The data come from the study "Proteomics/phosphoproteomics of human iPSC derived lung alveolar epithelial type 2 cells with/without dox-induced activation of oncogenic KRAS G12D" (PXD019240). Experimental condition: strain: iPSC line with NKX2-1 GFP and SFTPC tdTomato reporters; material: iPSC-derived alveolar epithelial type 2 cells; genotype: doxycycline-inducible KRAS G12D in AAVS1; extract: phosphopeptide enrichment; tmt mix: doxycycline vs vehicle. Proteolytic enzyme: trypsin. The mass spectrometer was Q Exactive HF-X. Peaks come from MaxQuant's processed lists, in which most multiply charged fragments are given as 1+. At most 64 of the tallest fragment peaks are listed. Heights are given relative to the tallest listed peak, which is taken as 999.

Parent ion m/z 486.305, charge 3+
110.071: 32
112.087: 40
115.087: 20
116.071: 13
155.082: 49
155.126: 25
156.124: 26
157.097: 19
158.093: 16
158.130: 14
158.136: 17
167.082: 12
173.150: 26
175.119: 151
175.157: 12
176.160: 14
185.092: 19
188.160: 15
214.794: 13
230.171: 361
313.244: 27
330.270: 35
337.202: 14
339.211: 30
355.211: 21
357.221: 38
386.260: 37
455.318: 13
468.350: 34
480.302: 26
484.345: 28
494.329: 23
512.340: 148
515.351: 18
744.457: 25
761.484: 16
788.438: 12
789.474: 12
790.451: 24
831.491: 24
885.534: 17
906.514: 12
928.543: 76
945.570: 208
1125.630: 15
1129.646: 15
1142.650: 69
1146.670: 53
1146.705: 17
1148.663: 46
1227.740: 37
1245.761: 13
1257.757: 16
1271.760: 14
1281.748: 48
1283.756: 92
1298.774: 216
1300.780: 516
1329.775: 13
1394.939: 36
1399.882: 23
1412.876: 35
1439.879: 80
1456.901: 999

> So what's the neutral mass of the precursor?
1455.893 Da, found by subtracting 1.00728 from the m/z and multiplying the difference by 3.

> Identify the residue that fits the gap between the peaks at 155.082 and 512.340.
Difference 357.258, in line with lysine (K) with a TMT 6/10/11-plex tag (residue mass 357.258).

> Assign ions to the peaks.
precursor at 1456.90, cleaved tag at 230.17, y6 at 945.57, y1 at 175.12, b3 at 512.34, y6-NH3 at 928.54, b2 at 155.08, imm R-NH3 at 112.09, a3 at 484.35, precursor-H2O+++ at 480.30, y4-NH3 at 744.46, y5-NH3 at 831.49, b3-H2O at 494.33, y8 at 1399.88, y2-NH3 at 515.35, y4 at 761.48, y1-NH3 at 158.09

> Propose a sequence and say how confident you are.
GPK(tmt)PSTQK(tmt)R
Estimated confidence: 99%

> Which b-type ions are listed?
b2 and b3.